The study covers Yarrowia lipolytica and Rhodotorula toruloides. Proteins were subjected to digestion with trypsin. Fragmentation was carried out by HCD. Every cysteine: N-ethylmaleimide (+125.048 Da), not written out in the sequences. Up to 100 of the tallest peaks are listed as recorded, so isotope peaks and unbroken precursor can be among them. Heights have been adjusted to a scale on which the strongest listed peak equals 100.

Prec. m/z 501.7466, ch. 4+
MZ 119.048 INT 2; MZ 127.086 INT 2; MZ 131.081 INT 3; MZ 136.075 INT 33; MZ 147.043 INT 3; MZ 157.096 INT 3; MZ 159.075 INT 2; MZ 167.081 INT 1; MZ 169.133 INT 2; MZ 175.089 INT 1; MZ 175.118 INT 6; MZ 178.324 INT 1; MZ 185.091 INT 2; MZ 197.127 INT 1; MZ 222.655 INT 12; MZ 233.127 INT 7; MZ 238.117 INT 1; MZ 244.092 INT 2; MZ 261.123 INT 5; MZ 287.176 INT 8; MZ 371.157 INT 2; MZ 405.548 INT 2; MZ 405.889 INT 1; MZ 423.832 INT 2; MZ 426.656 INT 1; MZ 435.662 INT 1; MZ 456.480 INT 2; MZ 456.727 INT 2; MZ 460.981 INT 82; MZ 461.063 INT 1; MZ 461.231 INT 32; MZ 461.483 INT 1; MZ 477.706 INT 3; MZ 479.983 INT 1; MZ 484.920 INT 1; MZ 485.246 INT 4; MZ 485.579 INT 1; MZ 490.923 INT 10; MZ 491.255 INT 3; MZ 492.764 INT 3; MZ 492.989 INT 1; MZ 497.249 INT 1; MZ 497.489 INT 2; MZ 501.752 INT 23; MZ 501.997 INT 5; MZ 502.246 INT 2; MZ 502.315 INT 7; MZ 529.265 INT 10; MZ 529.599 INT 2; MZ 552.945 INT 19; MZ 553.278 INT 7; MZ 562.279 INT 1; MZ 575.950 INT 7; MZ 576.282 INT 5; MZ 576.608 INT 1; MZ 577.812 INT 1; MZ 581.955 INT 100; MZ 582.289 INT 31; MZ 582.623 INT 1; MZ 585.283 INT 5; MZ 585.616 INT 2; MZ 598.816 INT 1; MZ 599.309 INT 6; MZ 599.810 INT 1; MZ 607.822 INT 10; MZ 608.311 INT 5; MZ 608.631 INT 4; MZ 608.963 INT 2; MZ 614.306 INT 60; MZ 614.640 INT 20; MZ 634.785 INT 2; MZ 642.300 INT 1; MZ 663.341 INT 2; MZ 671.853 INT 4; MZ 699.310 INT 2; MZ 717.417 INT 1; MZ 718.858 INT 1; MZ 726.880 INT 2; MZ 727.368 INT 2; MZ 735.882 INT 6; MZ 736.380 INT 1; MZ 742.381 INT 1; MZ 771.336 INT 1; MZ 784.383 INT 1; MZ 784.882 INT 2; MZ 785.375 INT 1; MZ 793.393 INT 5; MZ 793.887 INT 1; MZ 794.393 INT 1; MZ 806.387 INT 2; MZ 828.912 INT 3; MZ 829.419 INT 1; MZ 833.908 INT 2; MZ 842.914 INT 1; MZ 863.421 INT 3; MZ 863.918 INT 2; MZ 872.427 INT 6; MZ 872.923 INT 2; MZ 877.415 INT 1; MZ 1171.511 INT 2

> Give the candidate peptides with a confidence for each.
{"YPSADQQPSRWDELRR": "high"}

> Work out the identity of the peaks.
131.081 = internal SA-CO; 136.075 = immonium Y; 157.096 = internal PS-CO; 159.075 = internal SA; 167.081 = internal PS-H2O; 175.118 = y1+; 185.091 = internal PS; 222.655 = y3++; 233.127 = a2+; 244.092 = internal DQ; 261.123 = b2+; 287.176 = y4++; 371.157 = internal PSAD; 405.548 = y9+++; 460.981 = y15++++; 461.231 = y15++++ isotope; 461.483 = y15++++ 2nd isotope; 490.923 = y11+++; 491.255 = y11+++ isotope; 497.489 = precursor-NH3++++; 529.265 = y12+++; 529.599 = y12+++ isotope; 552.945 = y13+++; 553.278 = y13+++ isotope; 581.955 = y14+++; 582.289 = y14+++ isotope; 582.623 = y14+++ 2nd isotope; 598.816 = y9-H2O++; 599.309 = y9-NH3++; 599.810 = y9-NH3++ isotope; 607.822 = y9++; 614.306 = y15+++; 614.640 = y15+++ isotope; 642.300 = internal PSRWD; 663.341 = y10-NH3++; 671.853 = y10++; 726.880 = y11-H2O++; 727.368 = y11-NH3++; 735.882 = y11++; 736.380 = y11++ isotope; 771.336 = internal PSRWDE; 784.383 = y12-H2O++; 784.882 = y12-NH3++; 793.393 = y12++; 828.912 = y13++; 829.419 = y13++ isotope; 863.421 = y14-H2O++; 863.918 = y14-H2O++ isotope; 872.427 = y14++; 872.923 = y14++ isotope